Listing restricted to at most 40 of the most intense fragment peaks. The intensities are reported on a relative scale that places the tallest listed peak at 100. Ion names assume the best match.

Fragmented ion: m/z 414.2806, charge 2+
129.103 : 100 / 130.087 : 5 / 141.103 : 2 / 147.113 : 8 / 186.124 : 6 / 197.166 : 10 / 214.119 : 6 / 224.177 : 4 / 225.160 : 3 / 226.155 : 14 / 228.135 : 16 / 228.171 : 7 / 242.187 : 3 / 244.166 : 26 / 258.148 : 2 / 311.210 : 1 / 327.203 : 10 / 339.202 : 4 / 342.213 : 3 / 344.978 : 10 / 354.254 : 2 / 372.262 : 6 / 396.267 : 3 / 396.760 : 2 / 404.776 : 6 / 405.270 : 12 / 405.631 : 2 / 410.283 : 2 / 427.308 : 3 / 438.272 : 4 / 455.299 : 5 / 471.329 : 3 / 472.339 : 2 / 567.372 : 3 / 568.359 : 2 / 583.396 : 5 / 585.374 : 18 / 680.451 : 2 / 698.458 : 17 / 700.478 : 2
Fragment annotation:
m/z 129.103: y1-18
m/z 130.087: y1-17
m/z 147.113: y1
m/z 224.177: b2-18
m/z 225.160: b2-17
m/z 226.155: y2-18
m/z 242.187: b2
m/z 244.166: y2
m/z 327.203: int LNV
m/z 339.202: b3-17
m/z 342.213: int NVK
m/z 372.262: y3
m/z 404.776: precursor-18^2+
m/z 405.270: precursor-17^2+
m/z 438.272: b4-17
m/z 455.299: b4
m/z 471.329: y4
m/z 583.396: b5
m/z 585.374: y5
m/z 680.451: b6
m/z 698.458: y6
Leading candidate: KLNVKPK via the M+1 peak, 99%
Formula: C38H71N11O9 | Monoisotopic mass: 825.5436 Da | Share of listed intensity explained: 76% | From protein: Big-1 domain-containing protein (BIY37_01215, A0A1V6M343) | Location: 402-408

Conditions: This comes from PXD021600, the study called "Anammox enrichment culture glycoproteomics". Organisms in this study: Candidatus Kuenenia stuttgartensis and Candidatus Brocadia sapporoensis. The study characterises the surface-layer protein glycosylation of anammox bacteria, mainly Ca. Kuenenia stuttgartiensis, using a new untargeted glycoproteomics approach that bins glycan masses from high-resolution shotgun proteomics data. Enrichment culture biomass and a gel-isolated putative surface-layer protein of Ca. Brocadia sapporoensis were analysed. The proteins were cleaved with trypsin. The fragmentation method was HCD, and the measurements were made on Q Exactive.